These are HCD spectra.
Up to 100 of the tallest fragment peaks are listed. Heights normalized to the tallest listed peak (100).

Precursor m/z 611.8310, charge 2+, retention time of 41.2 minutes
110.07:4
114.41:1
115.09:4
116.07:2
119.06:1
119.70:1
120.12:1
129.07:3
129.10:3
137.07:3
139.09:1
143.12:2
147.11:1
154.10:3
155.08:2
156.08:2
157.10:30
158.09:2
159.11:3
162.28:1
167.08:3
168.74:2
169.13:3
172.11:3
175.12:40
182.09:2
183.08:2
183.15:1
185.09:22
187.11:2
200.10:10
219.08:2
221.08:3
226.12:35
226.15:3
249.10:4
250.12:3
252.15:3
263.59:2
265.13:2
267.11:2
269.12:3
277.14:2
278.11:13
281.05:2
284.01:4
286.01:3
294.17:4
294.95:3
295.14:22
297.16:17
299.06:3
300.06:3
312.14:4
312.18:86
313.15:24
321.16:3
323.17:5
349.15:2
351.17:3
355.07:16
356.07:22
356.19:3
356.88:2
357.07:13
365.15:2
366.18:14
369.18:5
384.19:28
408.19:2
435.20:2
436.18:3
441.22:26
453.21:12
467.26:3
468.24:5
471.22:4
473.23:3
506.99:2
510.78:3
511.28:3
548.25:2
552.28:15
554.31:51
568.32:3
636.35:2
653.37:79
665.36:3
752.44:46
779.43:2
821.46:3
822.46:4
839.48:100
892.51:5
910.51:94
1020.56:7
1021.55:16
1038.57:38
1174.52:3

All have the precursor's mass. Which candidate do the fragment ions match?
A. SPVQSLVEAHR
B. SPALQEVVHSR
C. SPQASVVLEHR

The answer is C. b and y ions matched in the spectrum: 5 for A, 4 for B and 14 for C.

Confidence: near certain, 99%
Assigned peaks: {"y1": 175.12, "y2": 312.18, "y3": 441.22, "y4": 554.31, "y5": 653.37, "y6": 752.44, "y7": 839.48, "y8": 910.51, "y9": 1038.57, "y10++": 568.32, "b2": 185.09, "b3": 313.15, "b4": 384.19, "b5": 471.22, "y1-NH3": 158.09, "y2-H2O": 294.17, "y7-H2O": 821.46, "y7-NH3": 822.46, "y8-H2O": 892.51, "y9-H2O": 1020.56, "y9-NH3": 1021.55, "y9-H2O++": 510.78, "y9-NH3++": 511.28, "b2-H2O": 167.08, "b3-H2O": 295.14, "b4-H2O": 366.18, "b5-H2O": 453.21, "b6-H2O": 552.28, "a2": 157.10, "a4": 356.19, "int(SV-CO)": 159.11, "int(QA-CO)": 172.11, "int(SV)": 187.11, "int(QA)": 200.10, "int(PQ)": 226.12, "int(EH-H2O)": 249.10, "int(EH)": 267.11, "int(PQA)": 297.16, "immonium H": 110.07}